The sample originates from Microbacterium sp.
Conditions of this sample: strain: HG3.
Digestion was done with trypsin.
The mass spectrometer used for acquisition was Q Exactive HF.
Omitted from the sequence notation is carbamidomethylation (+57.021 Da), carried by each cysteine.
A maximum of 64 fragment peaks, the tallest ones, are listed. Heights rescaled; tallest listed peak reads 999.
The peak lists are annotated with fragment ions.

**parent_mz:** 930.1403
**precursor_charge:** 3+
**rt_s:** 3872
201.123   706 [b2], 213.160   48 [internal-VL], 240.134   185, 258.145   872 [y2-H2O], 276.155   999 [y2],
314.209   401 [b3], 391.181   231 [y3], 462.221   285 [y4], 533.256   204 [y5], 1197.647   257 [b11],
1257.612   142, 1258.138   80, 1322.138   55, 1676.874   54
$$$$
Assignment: TVLVTSVERPDREEGTIEMLAADEK (0.90)
Modified residues: none
Molecular formula: C117H198N32O44S
Matched intensity: 89%
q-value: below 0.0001
Measured neutral mass: 2787.399 Da